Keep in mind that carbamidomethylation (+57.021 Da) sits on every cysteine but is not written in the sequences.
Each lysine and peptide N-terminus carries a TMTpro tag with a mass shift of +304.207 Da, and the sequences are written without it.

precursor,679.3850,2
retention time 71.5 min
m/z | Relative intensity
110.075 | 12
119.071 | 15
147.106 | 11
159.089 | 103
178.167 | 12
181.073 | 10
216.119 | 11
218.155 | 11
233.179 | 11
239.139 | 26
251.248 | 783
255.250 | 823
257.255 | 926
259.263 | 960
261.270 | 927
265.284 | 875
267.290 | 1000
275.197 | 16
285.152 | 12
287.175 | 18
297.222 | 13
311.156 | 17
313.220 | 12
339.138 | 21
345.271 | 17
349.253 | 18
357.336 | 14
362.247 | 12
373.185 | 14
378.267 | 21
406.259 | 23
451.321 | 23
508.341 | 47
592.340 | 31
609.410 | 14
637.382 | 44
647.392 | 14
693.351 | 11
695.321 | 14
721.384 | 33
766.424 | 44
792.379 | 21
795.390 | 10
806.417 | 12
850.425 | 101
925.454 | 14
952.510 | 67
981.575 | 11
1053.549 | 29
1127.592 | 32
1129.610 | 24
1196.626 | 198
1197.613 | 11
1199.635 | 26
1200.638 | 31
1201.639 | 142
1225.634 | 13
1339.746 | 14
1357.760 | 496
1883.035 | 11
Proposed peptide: TAPM[Oxidation]EGK
Estimated probability: 40%
Next best: another sequence or form (60%)
Neutral mass: 1356.755 Da
Peak assignments:
451.321 → y1
508.341 → y2
637.382 → y3
952.510 → y6
406.259 → b1
721.384 → b4
850.425 → b5
378.267 → a1
1357.760 → p

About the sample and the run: The biological source of the sample is Cricetulus griseus. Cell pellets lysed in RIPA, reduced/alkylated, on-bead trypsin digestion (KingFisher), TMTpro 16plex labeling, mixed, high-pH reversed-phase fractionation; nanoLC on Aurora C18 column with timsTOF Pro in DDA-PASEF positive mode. Conditions of this sample: run type: fraction series; strain: CHO-K1 GS; material: cells; extract: tryptic peptides, high pH reversed-phase fraction; fraction: fraction 2. Proteins were cut into peptides with trypsin. The measurements were made on timsTOF Pro.